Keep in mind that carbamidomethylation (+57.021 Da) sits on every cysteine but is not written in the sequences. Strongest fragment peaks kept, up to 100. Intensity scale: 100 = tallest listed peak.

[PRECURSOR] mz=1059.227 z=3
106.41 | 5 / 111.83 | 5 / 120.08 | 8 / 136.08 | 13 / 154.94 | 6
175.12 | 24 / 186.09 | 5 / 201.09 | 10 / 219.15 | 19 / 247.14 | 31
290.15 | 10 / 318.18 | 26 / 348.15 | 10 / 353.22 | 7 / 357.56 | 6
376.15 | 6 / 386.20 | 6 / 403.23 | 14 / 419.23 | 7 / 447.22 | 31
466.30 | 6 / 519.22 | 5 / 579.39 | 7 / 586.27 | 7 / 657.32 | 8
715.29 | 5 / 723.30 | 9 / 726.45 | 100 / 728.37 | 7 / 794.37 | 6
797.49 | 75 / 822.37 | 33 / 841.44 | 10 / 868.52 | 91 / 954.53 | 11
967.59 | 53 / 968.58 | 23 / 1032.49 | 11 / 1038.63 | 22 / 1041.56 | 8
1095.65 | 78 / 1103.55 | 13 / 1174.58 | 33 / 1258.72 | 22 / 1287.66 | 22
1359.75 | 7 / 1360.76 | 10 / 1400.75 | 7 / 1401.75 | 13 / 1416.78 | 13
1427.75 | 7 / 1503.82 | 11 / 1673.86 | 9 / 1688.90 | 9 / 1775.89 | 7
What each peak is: 175.12: y1, 290.15: y2, 403.23: y3, 726.45: y6, 797.49: y7, 868.52: y8, 967.59: y9, 1038.63: y10, 1095.65: y11, 1258.72: y12, 1359.75: y13, 1416.78: y14, 1503.82: y15, 1688.90: y17, 247.14: b2, 318.18: b3, 447.22: b4, 822.37: b7, 1032.49: b9, 1103.55: b10, 1174.58: b11, 1287.66: b12, 1400.75: b13, 386.20: y3-NH3, 219.15: a2, 419.23: a4, 794.37: a7, 186.09: int(GQ), 201.09: int(AE), 353.22: int(PLAA), 376.15: int(PDY), 466.30: int(PLAAL), 579.39: int(PLAALL), 657.32: int(PDYPLA), 120.08: imm F, 136.08: imm Y, 1360.76: y13 13C
Possible sequences:
1) FVAEPDYPLAALLSGQSGTYGAVAAPLLLDR	0.99
Formula: C146H227N35O44 | Share of listed intensity explained: 85% | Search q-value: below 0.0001 | Observed mass: 3174.659 Da | Order not fixed by the main ion series: F1-V2, P5-Y7, P8-L9, G15-Q16, P26-L28

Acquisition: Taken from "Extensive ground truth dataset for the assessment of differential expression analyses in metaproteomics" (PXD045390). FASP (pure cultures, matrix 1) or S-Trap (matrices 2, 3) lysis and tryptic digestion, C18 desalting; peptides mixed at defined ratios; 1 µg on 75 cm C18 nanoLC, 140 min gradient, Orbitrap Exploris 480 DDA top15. Enzymatic digestion was performed using trypsin. Acquired on Orbitrap Exploris 480 with HCD.